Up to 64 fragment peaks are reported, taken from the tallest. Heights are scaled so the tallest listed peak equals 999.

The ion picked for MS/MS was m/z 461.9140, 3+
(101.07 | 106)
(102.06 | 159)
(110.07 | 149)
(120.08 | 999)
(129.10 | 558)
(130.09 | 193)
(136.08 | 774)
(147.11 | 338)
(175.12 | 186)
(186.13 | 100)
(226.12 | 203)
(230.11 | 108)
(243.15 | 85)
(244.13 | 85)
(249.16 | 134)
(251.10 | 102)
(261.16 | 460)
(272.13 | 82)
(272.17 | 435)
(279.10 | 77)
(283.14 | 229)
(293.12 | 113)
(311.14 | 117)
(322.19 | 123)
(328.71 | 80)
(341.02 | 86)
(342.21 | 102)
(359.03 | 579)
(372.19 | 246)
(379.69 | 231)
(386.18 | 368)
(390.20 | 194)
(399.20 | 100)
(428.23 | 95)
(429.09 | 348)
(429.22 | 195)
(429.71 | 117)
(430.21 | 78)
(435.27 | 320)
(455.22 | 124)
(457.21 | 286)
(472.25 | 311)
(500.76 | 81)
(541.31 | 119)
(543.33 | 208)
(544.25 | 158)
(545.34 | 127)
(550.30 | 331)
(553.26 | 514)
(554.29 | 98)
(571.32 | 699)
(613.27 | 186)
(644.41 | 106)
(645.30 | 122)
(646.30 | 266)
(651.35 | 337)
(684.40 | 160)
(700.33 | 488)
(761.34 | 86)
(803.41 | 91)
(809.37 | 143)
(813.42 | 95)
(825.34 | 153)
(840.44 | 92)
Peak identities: 147.11 is y1 +K; 261.16 is y2 +N; 390.20 is y3 +E; 553.26 is y4 +Y; 700.33 is y5 +F; 813.42 is y6 +I; 230.11 is b2 +TQ; 472.25 is b4 +K[Carbamidomethyl]G; 571.32 is b5 +V; 684.40 is b6 +I; 129.10 is y1-H2O; 130.09 is y1-NH3; 243.15 is y2-H2O; 244.13 is y2-NH3; 372.19 is y3-H2O; 455.22 is b4-NH3; 554.29 is b5-NH3; 543.33 is a5; 283.14 is int. FY-CO; 293.12 is int. YE; 311.14 is int. FY; 342.21 is int. K[Carbamidomethyl]GV; 101.07 is immonium Q; 102.06 is immonium E; 120.08 is immonium F; 136.08 is immonium Y
Candidate sequences:
#1 TQK[Carbamidomethyl]GVIFYENK	moderate
Precursor neutral mass: 1382.720 Da

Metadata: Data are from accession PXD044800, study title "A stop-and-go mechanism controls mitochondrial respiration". The sample material stems from Saccharomyces cerevisiae. The sample: material: mitochondria. enzyme=trypsin. Acquisition instrument: Orbitrap Exploris 480.